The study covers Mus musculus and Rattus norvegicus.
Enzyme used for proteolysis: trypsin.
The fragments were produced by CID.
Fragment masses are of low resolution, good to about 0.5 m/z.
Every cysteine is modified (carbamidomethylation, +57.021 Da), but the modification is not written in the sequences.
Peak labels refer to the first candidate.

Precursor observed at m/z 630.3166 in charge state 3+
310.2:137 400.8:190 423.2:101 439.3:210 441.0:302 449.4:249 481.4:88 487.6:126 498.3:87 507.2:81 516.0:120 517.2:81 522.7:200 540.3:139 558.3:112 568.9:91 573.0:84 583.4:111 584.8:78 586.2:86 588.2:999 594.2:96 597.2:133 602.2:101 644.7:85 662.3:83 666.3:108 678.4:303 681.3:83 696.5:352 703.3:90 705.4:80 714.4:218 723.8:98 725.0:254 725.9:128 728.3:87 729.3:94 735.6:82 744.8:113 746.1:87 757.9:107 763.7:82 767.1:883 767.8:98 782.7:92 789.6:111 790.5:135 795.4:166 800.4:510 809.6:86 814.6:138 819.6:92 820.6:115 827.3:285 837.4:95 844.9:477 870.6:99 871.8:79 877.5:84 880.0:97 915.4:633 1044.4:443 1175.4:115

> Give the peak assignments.
310.2 [y2 +YK] | 441.0 [y3 +M] | 540.3 [y4 +V] | 703.3 [y5 +Y] | 800.4 [y6 +P] | 400.8 [y6^2] | 915.4 [y7 +S[Formyl]] | 1044.4 [y8 +E] | 522.7 [y8^2] | 1175.4 [y9 +M] | 588.2 [y9^2] | 746.1 [y12^2 +TTI] | 795.4 [y13^2 +V] | 844.9 [y14^2 +V] | 714.4 [b7] | 487.6 [b9^2 +ME] | 725.0 [b13^2] | 790.5 [b14^2 +M] | 696.5 [b7-H2O] | 584.8 [b11-H2O^2] | 666.3 [b12-H2O^2] | 423.2 [b8^2 or y3-H2O]

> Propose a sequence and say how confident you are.
#1 TVVVTTIMES[Formyl]PYVMYK - 0.90